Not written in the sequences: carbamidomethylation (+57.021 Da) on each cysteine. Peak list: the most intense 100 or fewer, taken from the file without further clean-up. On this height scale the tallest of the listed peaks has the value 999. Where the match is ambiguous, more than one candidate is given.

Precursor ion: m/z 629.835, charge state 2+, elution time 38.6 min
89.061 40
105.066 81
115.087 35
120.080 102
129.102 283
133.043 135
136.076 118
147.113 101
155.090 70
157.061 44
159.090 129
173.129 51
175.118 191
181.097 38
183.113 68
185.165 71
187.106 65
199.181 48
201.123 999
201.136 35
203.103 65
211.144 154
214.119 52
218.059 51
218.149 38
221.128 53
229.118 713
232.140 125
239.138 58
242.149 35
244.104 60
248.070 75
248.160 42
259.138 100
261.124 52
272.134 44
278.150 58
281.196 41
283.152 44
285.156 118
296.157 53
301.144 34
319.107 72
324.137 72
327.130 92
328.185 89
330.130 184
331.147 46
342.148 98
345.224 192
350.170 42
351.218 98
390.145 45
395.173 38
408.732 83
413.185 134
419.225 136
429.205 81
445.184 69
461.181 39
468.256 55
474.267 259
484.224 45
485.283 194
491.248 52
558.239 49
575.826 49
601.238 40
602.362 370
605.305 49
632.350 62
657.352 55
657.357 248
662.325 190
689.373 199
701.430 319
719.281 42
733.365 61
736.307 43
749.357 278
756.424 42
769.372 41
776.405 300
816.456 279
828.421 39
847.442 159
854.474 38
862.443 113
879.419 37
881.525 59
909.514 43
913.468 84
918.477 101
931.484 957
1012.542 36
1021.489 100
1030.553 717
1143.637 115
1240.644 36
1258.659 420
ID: DLVDDVKEIGR
Match confidence: almost certain
Competing matches: none in contention
Calculated mass: 1257.6565 Da
Cleavages seen: 10 of 10
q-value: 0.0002
Source protein: Rhodanese domain-containing protein (LOC112287651, A9SUK7)
Residues whose order the peaks leave open: none
Peak labels:
  175.118 y1
  201.123 a2
  229.118 b2
  232.140 y2
  328.185 b3
  330.130 internal VDD
  345.224 y3
  351.218 y6(2+)
  408.732 y7(2+)
  474.267 y4
  558.239 b5
  602.362 y5
  701.430 y6
  816.456 y7
  913.468 y8-18
  931.484 y8
  1012.542 y9-18
  1030.553 y9
  1143.637 y10
  1258.659 prec
Probable second peptide in the scan: SCAAAGTECLISGWGNTK [z=3] - y1 147.113, b2 248.070, y2 248.160, b3 319.107, b4 390.145, y4 419.225, b5 461.181, y5 605.305, y6 662.325, y7 749.357, y8 862.443

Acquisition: The study examines the role of acylamino acid-releasing enzymes (AARE), proteases acting on oxidized proteins, in plant ageing in the moss Physcomitrella and in Arabidopsis. Proteomics here covers immunoprecipitations of Citrine-tagged PpAARE isoforms from Physcomitrella protonema to identify the tagged protein and its interaction partners, including other AARE isoforms. Sample details: organism: Physcomitrella patens. The digestion used trypsin. Note that the instrument was Q Exactive.